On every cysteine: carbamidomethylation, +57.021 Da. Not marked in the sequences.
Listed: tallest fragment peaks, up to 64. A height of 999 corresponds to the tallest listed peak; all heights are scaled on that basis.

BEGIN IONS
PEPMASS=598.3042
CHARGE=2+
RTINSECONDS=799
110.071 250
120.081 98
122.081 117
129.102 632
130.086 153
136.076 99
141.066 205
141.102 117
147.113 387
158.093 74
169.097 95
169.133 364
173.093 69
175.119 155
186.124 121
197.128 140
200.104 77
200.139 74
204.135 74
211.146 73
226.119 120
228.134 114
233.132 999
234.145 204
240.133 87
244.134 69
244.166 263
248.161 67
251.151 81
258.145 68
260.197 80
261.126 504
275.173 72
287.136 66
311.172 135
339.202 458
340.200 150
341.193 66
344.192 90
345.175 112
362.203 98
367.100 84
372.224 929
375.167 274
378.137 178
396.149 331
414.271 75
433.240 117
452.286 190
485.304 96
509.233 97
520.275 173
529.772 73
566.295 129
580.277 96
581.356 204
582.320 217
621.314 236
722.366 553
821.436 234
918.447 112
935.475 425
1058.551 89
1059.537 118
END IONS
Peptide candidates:
1) M[+15.9949]LNVTTSAQSK: firm, 99%
Formula: C48H86N14O19S
Mass error: +2.0 ppm
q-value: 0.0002
Precursor neutral mass: 1194.594 Da
Marked peaks: 129.102 y1-H2O | 130.086 y1-NH3 | 147.113 y1 | 197.128 b2-CH4SO | 233.132 a2 | 234.145 y2 | 261.126 b2 | 287.136 SAQ internal | 311.172 b3-CH4SO | 344.192 y3-H2O | 345.175 y3-NH3 | 362.203 y3 | 375.167 b3 | 433.240 y4 | 520.275 y5 | 621.314 y6 | 722.366 y7 | 821.436 y8 | 918.447 y9-NH3 | 935.475 y9

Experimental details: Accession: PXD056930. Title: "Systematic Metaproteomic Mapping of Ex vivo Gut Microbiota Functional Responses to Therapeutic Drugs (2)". The sample: organism: human gut metagenome; material: feces (ex vivo cultured gut microbiota). Peptides were produced with trypsin as the protease. MS instrument: Orbitrap Exploris 480 | fragmentation: HCD.